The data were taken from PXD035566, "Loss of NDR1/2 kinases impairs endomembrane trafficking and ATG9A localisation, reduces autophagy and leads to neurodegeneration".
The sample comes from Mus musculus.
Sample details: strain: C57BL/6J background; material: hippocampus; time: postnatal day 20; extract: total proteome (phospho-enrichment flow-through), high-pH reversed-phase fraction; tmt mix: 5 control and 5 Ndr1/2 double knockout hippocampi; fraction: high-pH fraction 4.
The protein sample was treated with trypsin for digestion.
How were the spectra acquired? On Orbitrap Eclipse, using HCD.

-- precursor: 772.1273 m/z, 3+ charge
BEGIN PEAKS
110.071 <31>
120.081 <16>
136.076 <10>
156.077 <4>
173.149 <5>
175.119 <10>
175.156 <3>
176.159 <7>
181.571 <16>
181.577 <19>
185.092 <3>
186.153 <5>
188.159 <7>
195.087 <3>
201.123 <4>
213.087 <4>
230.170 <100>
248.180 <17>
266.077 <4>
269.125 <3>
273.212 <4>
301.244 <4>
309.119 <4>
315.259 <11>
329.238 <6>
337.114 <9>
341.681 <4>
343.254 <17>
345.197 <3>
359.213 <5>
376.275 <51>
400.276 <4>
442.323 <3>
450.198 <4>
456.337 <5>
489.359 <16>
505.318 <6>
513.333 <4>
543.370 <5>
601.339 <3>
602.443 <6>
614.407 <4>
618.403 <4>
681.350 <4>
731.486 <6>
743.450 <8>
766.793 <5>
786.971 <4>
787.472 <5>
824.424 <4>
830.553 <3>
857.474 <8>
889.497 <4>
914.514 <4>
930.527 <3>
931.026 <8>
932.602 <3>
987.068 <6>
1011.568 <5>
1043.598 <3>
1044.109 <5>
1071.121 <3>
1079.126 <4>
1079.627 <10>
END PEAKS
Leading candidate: [+229.1629]-LLSAEERINQTVEILK[+229.1629]
Reliability: 99%
Alternatives: none in contention
Molecular formula: C97[13C]8H182N24[15N]2O31; Error: -3.1 ppm; Share of listed intensity explained: 42%; Backbone bonds with an ion: 10 of 15; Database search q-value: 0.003; Residues the ladder does not order: E6-T11
Interpreted peaks:
whole tag 230.17
a1 315.26
b1 343.25
y1 376.28
b2 456.34
y2 489.36
b3 543.37
y3 602.44
b4 614.41
y4 731.49
b5 743.45
y5 830.55
b7-17 1011.57